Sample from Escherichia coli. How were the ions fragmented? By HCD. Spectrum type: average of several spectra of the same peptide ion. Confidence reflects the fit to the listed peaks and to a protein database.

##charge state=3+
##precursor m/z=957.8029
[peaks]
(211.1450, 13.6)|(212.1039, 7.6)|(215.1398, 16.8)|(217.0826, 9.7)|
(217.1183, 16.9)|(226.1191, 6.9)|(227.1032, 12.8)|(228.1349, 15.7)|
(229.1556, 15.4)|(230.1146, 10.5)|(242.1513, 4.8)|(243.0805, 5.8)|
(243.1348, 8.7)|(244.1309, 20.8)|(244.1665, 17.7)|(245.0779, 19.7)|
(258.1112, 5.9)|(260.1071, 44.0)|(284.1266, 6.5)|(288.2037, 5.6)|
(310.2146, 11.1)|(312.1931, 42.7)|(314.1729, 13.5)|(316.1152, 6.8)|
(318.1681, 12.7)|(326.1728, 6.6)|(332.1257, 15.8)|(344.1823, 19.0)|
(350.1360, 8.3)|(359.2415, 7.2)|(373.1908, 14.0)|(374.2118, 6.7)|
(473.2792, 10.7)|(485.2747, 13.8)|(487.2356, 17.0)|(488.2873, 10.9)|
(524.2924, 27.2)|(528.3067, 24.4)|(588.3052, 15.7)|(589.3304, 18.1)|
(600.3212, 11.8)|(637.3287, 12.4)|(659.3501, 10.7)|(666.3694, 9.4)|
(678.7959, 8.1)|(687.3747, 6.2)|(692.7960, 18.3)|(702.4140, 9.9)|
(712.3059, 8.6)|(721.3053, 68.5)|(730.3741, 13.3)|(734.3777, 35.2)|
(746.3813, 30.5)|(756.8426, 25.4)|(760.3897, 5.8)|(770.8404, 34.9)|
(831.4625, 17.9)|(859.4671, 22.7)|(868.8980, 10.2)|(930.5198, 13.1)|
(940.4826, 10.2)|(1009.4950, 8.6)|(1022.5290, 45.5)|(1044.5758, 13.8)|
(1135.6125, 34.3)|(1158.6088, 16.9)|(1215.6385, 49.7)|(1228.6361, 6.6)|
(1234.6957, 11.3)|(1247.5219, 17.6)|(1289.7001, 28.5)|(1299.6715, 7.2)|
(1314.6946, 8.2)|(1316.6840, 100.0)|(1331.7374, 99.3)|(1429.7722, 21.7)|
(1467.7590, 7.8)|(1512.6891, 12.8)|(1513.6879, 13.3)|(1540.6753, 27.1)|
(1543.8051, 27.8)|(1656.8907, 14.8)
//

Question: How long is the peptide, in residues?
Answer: Residue count: 25.

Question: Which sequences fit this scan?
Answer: DEATDGEIREMHGVPVIYLSQLNER [99%]

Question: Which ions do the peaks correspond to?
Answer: 217.0826 = a2, 245.0779 = b2, 310.2146 = internal-PVI, 316.1152 = b3, 473.2792 = internal-PVIY, 659.3501 = y5, 666.3694 = y11++, 692.7960 = b12++, 712.3059 = b13-H2O++, 721.3053 = b13++, 746.3813 = y6, 770.8404 = b14++, 859.4671 = y7, 868.8980 = b16++, 1022.5290 = y8, 1135.6125 = y9, 1247.5219 = b11, 1331.7374 = y11, 1512.6891 = a14, 1513.6879 = a14 isotope, 1540.6753 = b14

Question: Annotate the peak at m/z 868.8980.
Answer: m/z 868.8980 is b16++: the first 16 residues (DEATDGEIREMHGVPV), charge 2+.

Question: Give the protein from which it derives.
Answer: UDP-N-acetylmuramoyl-L-alanyl-D-glutamate--2,6-diaminopimelate ligase (murE, P22188), residues 69 to 93.

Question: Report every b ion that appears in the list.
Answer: b2, b3, b11, b12, b13, b14 and b16.